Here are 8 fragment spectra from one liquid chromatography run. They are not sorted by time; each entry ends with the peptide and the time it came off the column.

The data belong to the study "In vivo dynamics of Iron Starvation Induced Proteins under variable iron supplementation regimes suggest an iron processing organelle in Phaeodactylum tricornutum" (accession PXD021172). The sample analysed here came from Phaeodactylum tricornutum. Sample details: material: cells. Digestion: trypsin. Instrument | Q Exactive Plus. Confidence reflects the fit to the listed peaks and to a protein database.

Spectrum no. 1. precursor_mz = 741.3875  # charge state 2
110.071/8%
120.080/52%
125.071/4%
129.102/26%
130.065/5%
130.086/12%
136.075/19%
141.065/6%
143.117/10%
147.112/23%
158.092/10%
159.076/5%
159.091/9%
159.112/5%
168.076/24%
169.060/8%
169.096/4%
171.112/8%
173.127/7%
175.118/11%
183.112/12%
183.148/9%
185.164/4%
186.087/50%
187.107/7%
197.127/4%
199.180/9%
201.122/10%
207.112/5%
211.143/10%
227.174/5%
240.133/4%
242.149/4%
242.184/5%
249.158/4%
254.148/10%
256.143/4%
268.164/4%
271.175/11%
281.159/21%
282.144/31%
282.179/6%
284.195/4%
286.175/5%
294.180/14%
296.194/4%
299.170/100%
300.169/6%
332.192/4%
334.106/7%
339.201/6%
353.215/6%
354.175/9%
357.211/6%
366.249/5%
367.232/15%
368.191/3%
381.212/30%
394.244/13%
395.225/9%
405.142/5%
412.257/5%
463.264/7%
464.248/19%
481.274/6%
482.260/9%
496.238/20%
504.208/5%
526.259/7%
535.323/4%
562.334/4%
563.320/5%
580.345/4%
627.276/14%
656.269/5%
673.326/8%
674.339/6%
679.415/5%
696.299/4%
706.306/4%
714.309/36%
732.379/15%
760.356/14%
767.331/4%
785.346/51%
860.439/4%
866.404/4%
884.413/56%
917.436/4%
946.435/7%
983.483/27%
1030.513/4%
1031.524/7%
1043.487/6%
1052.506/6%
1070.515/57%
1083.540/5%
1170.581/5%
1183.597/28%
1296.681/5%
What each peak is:
147.112 y1+
294.180 y2+
381.212 y3+
496.238 y4+
627.276 y5+
714.309 y6+
785.346 y7+
884.413 y8+
983.483 y9+
1070.515 y10+
1183.597 y11+
1296.681 y12+
186.087 b2+
299.170 b3+
412.257 b4+
129.102 y1-H2O+
130.086 y1-NH3+
696.299 y6-H2O+
767.331 y7-H2O+
866.404 y8-H2O+
1052.506 y10-H2O+
168.076 b2-H2O+
169.060 b2-NH3+
281.159 b3-H2O+
282.144 b3-NH3+
394.244 b4-H2O+
395.225 b4-NH3+
481.274 b5-H2O+
482.260 b5-NH3+
580.345 b6-H2O+
679.415 b7-H2O+
1083.540 b11-H2O+
1170.581 b12-H2O+
158.092 a2+
271.175 a3+
732.379 precursor-H2O++
141.065 internal-AS-H2O
143.117 internal-GL-CO
159.076 internal-AS
159.112 internal-SV-CO
169.096 internal-SV-H2O
171.112 internal-GL
173.127 internal-LS-CO
183.112 internal-LS-H2O
187.107 internal-SV
199.180 internal-LL-CO
201.122 internal-LS
227.174 internal-LL
268.164 internal-SVV-H2O
284.195 internal-GLL
286.175 internal-SVV
334.106 internal-SMD
357.211 internal-SVVA
405.142 internal-ASMD
120.080 imm. F
Sequence: QGLLSVVASMDSFK (prob. 99%)
Retention time: 72.3 min

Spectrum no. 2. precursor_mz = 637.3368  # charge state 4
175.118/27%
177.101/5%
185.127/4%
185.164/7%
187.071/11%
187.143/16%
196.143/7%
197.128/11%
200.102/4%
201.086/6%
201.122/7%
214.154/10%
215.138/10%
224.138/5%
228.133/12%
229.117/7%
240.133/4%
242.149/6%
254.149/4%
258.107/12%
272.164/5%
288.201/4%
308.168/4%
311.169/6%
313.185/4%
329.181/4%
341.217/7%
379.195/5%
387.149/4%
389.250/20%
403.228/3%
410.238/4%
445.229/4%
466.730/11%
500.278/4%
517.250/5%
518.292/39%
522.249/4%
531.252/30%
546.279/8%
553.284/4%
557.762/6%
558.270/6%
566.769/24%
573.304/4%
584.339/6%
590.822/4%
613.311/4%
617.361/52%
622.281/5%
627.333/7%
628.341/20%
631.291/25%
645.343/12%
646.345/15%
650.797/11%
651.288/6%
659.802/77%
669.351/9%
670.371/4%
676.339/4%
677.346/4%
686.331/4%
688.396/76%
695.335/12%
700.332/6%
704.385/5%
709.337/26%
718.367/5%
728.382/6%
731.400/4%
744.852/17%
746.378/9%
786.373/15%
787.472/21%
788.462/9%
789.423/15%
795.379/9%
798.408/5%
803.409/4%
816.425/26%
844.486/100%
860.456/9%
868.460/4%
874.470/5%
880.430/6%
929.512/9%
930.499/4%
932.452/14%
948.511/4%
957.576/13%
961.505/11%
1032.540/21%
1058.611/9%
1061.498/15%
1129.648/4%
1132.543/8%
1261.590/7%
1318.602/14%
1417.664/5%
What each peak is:
175.118 y1+
288.201 y2+
389.250 y3+
518.292 y4+
617.361 y5+
688.396 y6+
787.472 y7+
844.486 y8+
957.576 y9+
1058.611 y10+
1129.648 y11+
816.425 y24+++
308.168 b3+
445.229 b4+
546.279 b5+
645.343 b6+
803.409 b8+
932.452 b9+
466.730 b9++
1061.498 b10+
531.252 b10++
1132.543 b11+
566.769 b11++
1261.590 b12+
631.291 b12++
1318.602 b13+
659.802 b13++
1417.664 b14+
709.337 b14++
744.852 b15++
795.379 b16++
880.430 b18++
500.278 y4-H2O+
627.333 b6-H2O+
728.382 b7-H2O+
522.249 b10-H2O++
557.762 b11-H2O++
622.281 b12-H2O++
650.797 b13-H2O++
700.332 b14-H2O++
786.373 b16-H2O++
187.071 internal-GE
187.143 internal-TI-CO
197.128 internal-TI-H2O
201.086 internal-EA
201.122 internal-TV
215.138 internal-TI
228.133 internal-GVA
229.117 internal-VE
258.107 internal-AEG
329.181 internal-GVAT
341.217 internal-IGVA
387.149 internal-GEEA
Sequence: VAHHTVTGEEAEGVATIGVAVETLR (prob. 99%)
Retention time: 49.7 min

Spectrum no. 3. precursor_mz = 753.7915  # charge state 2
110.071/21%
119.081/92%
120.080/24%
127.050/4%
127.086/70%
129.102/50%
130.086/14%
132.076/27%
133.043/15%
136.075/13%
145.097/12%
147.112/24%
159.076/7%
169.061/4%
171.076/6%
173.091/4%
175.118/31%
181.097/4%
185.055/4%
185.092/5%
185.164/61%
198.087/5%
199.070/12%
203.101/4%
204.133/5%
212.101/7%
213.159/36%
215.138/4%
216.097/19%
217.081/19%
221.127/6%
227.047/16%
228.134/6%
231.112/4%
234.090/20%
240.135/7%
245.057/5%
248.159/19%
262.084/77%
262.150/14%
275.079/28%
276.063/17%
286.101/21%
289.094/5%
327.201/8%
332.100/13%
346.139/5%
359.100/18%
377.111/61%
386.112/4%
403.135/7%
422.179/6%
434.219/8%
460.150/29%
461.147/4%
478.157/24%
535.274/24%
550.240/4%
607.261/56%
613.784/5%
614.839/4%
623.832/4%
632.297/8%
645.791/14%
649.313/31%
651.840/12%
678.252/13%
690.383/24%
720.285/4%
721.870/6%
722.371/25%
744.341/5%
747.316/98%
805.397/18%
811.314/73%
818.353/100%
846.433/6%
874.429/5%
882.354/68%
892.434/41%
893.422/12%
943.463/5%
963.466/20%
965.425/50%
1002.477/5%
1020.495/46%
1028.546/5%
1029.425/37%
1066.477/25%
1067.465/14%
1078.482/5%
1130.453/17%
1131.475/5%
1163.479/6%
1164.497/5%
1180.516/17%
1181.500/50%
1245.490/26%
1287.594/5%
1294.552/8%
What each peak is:
175.118 y1+
262.150 y2+
422.179 y3+
550.240 y5+
607.261 y6+
811.314 y8+
882.354 y9+
1029.425 y10+
1130.453 y11+
1245.490 y12+
262.084 b2+
377.111 b3+
478.157 b4+
747.316 y8-CH4SO+
818.353 y9-CH4SO+
965.425 y10-CH4SO+
1181.500 y12-CH4SO+
359.100 b3-H2O+
460.150 b4-H2O+
678.252 b6-H2O+
234.090 a2+
289.094 internal-GAC[+57.0215]
120.080 imm. F
133.043 imm. C(cam)
Sequence: TC[+57.0215]DTFAGM[+15.9949]GGAC[+57.0215]SR (prob. 99%)
Retention time: 19.7 min

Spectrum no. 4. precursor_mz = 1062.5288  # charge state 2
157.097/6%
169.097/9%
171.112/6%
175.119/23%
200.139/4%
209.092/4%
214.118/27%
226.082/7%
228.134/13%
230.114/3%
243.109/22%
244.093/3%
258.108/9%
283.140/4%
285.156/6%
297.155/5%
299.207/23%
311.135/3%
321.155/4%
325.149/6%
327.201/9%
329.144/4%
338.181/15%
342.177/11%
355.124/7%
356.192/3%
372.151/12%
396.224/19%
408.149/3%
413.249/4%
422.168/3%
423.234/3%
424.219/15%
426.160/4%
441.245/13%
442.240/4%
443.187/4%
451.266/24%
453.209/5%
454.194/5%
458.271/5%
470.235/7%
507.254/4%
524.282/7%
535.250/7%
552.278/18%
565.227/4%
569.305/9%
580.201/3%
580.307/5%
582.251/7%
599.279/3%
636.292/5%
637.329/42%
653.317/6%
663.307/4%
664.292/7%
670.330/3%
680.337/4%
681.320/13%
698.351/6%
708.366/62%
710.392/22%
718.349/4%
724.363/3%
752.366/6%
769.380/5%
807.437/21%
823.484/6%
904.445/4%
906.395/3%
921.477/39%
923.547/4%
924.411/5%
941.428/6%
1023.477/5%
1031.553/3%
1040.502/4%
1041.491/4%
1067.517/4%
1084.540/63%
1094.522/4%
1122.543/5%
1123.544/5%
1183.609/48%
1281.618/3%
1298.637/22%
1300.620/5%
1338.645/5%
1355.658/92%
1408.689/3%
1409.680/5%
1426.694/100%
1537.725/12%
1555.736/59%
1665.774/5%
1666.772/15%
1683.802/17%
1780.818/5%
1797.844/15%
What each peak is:
175.119 y1+
338.181 y2+
451.266 y3+
580.307 y4+
637.329 y5+
708.366 y6+
807.437 y7+
921.477 y8+
1084.540 y9+
1183.609 y10+
1298.637 y11+
1355.658 y12+
1426.694 y13+
1555.736 y14+
1683.802 y15+
1797.844 y16+
157.097 b2+
214.118 b3+
327.201 b4+
441.245 b5+
569.305 b6+
698.351 b7+
769.380 b8+
941.428 b10+
1040.502 b11+
321.155 y2-NH3+
904.445 y8-NH3+
1067.517 y9-NH3+
1281.618 y11-NH3+
1408.689 y13-H2O+
1409.680 y13-NH3+
1537.725 y14-H2O+
1665.774 y15-H2O+
1666.772 y15-NH3+
1780.818 y16-NH3+
423.234 b5-H2O+
424.219 b5-NH3+
552.278 b6-NH3+
680.337 b7-H2O+
681.320 b7-NH3+
924.411 b10-NH3+
1023.477 b11-NH3+
299.207 a4+
413.249 a5+
171.112 internal-GL
200.139 internal-LN-CO
228.134 internal-LN
230.114 internal-QE-CO
243.109 internal-NQ
244.093 internal-AGD
258.108 internal-QE
285.156 internal-GLN
311.135 internal-QEA-H2O
329.144 internal-QEA
342.177 internal-GGLN
356.192 internal-LNQ
372.151 internal-NQE
443.187 internal-NQEA
Sequence: VGGLNQEAGDVYNVAGELYR (prob. 90%)
Retention time: 61.1 min

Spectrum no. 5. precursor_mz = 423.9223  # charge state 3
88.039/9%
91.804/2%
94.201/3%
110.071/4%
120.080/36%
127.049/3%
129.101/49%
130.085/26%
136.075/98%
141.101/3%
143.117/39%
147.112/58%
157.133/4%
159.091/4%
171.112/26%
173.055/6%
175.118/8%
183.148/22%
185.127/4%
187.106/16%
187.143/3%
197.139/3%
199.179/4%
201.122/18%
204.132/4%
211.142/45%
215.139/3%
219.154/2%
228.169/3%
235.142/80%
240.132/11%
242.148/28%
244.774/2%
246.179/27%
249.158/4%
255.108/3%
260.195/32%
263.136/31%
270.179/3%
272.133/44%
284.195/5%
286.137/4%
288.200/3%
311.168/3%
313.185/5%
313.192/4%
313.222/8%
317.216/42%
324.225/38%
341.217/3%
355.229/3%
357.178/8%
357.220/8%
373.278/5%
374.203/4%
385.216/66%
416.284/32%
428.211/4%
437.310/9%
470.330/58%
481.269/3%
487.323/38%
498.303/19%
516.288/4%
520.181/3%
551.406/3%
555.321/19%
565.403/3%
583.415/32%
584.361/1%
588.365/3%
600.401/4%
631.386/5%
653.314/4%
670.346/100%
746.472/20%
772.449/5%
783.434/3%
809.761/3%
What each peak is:
147.112 y1+
246.179 y2+
317.216 y3+
416.284 y4+
487.323 y5+
600.401 y6+
772.449 y8+
272.133 b2+
385.216 b3+
498.303 b4+
555.321 b5+
670.346 b6+
783.434 b7+
129.101 y1-H2O+
130.085 y1-NH3+
228.169 y2-H2O+
255.108 b2-NH3+
481.269 b4-NH3+
653.314 b6-NH3+
357.220 a3+
242.148 internal-AVA
270.179 internal-VAV
284.195 internal-LLG
286.137 internal-LGD
341.217 internal-AVAV
355.229 internal-LAVA
88.039 imm. D
Sequence: RDLLGDLAVAVK (prob. 99%)
Retention time: 52.9 min

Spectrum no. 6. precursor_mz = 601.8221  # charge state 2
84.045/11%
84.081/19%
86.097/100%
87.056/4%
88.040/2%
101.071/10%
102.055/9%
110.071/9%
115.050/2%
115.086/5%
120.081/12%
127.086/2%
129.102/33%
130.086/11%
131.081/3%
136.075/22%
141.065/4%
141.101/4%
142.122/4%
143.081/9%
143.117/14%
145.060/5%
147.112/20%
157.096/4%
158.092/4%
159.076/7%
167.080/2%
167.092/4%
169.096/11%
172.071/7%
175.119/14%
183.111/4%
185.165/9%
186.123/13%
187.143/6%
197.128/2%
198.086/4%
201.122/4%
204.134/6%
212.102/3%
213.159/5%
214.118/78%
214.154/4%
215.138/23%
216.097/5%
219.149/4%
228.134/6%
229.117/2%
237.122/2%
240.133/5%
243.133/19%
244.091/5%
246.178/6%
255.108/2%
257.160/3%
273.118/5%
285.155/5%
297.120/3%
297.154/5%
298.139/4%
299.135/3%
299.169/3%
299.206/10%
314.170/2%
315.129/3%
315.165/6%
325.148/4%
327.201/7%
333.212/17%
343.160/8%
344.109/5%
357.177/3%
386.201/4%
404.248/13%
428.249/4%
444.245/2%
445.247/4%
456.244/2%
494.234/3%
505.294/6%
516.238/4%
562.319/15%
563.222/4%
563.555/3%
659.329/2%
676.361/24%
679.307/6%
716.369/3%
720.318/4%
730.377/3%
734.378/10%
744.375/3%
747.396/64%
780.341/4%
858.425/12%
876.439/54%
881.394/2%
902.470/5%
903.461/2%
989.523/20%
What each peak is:
147.112 y1+
246.178 y2+
333.212 y3+
404.248 y4+
505.294 y5+
562.319 y6+
676.361 y7+
747.396 y8+
876.439 y9+
989.523 y10+
115.050 b2+
214.118 b3+
327.201 b4+
456.244 b5+
129.102 y1-H2O+
130.086 y1-NH3+
659.329 y7-NH3+
730.377 y8-NH3+
858.425 y9-H2O+
87.056 a2+
186.123 a3+
299.206 a4+
428.249 a5+
131.081 internal-GT-CO
141.065 internal-GT-H2O
157.096 internal-GV
159.076 internal-GT
172.071 internal-NG
185.165 internal-VL-CO
213.159 internal-VL
215.138 internal-LE-CO
243.133 internal-LE
255.108 internal-NGT-H2O
273.118 internal-NGT
297.120 internal-EAN-H2O
314.170 internal-LEA
315.129 internal-EAN
84.045 imm. E-H2O
84.081 imm. K-NH3
86.097 imm. L/I
102.055 imm. E
Sequence: GGVLEANGTASVK (prob. 99%)
Retention time: 23.8 min

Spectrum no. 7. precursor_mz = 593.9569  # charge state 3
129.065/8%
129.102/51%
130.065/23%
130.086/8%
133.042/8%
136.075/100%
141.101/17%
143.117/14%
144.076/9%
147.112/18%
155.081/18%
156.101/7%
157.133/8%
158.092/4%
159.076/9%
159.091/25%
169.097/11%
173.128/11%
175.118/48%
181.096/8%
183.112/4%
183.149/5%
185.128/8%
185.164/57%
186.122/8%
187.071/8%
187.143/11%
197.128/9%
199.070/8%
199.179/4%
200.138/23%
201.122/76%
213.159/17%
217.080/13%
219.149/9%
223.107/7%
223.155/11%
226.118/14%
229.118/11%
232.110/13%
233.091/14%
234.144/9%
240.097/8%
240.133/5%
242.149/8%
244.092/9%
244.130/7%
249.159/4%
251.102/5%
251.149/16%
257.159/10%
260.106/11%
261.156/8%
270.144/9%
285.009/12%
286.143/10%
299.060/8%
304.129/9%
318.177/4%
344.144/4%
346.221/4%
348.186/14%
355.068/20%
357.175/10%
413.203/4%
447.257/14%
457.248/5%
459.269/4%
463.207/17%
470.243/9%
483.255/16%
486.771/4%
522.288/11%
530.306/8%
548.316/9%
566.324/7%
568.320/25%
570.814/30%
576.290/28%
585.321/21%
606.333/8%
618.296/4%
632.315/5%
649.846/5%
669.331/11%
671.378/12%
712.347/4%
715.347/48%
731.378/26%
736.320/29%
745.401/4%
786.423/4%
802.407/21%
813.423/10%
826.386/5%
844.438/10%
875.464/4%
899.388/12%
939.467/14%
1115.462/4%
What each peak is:
175.118 y1+
463.207 y3+
232.110 y3++
576.290 y4+
736.320 y5+
899.388 y6+
1115.462 y8+
251.149 b2+
566.324 b5+
158.092 y1-NH3+
346.221 b3-H2O+
548.316 b5-H2O+
223.155 a2+
133.042 imm. C(cam)
136.075 imm. Y
Sequence: HIITTVSEYC[+57.0215]LC[+57.0215]QR (prob. 99%)
Retention time: 37.0 min

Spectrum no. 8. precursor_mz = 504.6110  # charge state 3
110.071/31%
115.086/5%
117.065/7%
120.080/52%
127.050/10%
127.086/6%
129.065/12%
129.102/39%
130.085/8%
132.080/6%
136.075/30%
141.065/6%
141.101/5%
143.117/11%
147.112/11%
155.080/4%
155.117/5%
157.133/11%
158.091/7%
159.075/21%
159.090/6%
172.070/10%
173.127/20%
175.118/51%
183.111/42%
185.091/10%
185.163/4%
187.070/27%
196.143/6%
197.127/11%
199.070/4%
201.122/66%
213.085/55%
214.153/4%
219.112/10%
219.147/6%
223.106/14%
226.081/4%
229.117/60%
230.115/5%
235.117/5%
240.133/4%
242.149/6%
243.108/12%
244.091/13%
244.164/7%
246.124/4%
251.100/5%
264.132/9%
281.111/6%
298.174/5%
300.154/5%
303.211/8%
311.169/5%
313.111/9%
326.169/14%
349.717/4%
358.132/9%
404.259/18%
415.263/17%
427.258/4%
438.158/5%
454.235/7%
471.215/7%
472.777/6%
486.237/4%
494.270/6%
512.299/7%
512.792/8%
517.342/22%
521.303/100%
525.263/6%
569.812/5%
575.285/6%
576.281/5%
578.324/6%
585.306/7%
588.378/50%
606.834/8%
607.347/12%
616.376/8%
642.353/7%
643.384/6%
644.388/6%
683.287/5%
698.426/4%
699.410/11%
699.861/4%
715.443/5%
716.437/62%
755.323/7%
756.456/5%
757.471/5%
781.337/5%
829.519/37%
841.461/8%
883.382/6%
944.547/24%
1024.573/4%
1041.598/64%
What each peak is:
175.118 y1+
303.211 y2+
404.259 y3+
517.342 y4+
588.378 y5+
716.437 y6+
829.519 y7+
415.263 y7++
944.547 y8+
472.777 y8++
1041.598 y9+
521.303 y9++
578.324 y10++
606.834 y11++
642.353 y12++
699.861 y13++
229.117 b2+
300.154 b3+
471.215 b5+
158.091 y1-NH3+
698.426 y6-H2O+
699.410 y6-NH3+
349.717 y6-H2O++
1024.573 y9-NH3+
512.299 y9-H2O++
512.792 y9-NH3++
569.812 y10-NH3++
201.122 a2+
129.065 internal-AG
159.075 internal-DA-CO
172.070 internal-GN
185.091 internal-PD-CO
187.070 internal-DA
213.085 internal-PD
214.153 internal-IQ-CO
242.149 internal-IQ
243.108 internal-AGN
244.091 internal-DAG
326.169 internal-PDI
358.132 internal-DAGN
525.263 internal-PDIQA
Sequence: LDAGNPDIQALTKR (prob. 99%)
Retention time: 36.0 min